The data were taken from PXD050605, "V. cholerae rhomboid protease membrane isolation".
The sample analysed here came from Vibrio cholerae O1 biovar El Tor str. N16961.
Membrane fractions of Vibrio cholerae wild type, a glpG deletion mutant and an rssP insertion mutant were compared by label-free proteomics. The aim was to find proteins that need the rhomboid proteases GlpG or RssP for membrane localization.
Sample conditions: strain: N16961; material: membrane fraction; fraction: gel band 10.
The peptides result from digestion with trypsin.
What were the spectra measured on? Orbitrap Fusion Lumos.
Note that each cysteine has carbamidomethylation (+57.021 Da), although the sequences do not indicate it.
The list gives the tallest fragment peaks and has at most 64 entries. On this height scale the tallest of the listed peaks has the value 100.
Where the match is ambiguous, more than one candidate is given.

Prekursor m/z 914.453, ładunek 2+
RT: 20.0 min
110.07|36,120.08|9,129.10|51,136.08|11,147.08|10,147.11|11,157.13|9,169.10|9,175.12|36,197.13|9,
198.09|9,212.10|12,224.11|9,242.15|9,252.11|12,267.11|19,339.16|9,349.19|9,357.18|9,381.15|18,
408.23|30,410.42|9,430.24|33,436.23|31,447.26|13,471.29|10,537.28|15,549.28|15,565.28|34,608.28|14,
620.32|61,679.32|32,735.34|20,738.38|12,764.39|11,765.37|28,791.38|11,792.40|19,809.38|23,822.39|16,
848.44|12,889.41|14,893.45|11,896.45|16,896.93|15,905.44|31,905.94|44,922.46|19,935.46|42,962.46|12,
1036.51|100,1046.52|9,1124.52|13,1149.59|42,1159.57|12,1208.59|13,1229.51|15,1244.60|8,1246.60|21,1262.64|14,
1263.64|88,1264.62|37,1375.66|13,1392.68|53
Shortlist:
* ALGGHENLTSIDACITR (99%)
PTMs: only the fixed ones; Formula: C75H126N24O27S; Calculated monoisotopic mass: 1826.8945 Da; Cleavages seen: 13 of 16; Neutral mass: 1826.891 Da
Fragment matches:
1036.51 → y9
1263.64 → y11
620.32 → y5
1392.68 → y12
905.94 → prec-NH3++
1149.59 → y10
935.46 → y8
110.07 → immonium H
175.12 → y1
565.28 → b6
679.32 → b7
905.44 → prec-H2O++
436.23 → b5
408.23 → a5
765.37 → y13++
1246.60 → y11-NH3
735.34 → y6
792.40 → b8
267.11 → internal HE
381.15 → internal HEN
822.39 → y15++
549.28 → y4
537.28 → a6
1208.59 → b12
1375.66 → y12-NH3
962.46 → b10-H2O
252.11 → internal GGH
848.44 → y7
893.45 → b9
242.15 → b3
157.13 → a2
357.18 → internal ENL